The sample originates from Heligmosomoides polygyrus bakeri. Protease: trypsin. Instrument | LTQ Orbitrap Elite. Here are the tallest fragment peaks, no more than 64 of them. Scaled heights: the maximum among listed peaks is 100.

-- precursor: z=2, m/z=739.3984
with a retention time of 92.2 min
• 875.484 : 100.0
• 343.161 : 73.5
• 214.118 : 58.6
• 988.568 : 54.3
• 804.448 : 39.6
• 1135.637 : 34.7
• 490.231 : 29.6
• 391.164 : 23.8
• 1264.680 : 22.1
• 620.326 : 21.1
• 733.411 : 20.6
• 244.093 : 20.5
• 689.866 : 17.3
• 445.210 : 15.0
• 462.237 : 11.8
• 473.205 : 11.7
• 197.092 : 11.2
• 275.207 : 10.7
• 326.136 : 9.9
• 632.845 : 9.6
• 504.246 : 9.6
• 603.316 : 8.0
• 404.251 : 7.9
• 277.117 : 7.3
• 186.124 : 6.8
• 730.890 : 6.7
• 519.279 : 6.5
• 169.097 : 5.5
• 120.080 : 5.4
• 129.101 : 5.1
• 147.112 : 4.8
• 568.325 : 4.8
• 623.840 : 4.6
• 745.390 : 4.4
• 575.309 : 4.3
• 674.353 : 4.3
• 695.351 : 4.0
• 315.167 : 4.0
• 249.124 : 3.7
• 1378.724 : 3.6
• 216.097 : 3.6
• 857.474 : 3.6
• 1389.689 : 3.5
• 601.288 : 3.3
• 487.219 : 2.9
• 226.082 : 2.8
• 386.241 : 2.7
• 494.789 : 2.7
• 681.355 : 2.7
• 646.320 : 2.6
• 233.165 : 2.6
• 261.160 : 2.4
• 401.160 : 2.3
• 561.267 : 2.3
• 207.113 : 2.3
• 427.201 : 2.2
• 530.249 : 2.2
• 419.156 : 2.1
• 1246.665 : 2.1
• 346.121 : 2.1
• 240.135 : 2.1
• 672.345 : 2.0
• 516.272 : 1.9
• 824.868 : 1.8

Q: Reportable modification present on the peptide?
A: No modification to report.

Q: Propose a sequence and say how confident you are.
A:
#1 VNEFIAAITDEKK: 99%

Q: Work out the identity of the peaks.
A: immonium F = 120.08 | y1-H2O+ = 129.10 | y1+ = 147.11 | a2+ = 186.12 | b2-NH3+ = 197.09 | b2+ = 214.12 | int NE-CO = 216.10 | int NE-H2O = 226.08 | int FI-CO = 233.17 | int NE = 244.09 | int EF-CO = 249.12 | int FI = 261.16 | y2+ = 275.21 | int EF = 277.12 | a3+ = 315.17 | b3-NH3+ = 326.14 | b3+ = 343.16 | y3-H2O+ = 386.24 | int NEF = 391.16 | y3+ = 404.25 | a4+ = 462.24 | b4-NH3+ = 473.21 | b4+ = 490.23 | y9++ = 494.79 | int NEFI = 504.25 | y4+ = 519.28 | y10++ = 568.33 | b5+ = 603.32 | y5+ = 620.33 | y11-H2O++ = 623.84 | y11++ = 632.85 | b6+ = 674.35 | y12-NH3++ = 681.36 | y12++ = 689.87 | p-NH3++ = 730.89 | y6+ = 733.41 | b7+ = 745.39 | y7+ = 804.45 | y8-H2O+ = 857.47 | y8+ = 875.48 | y9+ = 988.57 | y10+ = 1135.64 | y11-H2O+ = 1246.67 | y11+ = 1264.68 | y12+ = 1378.72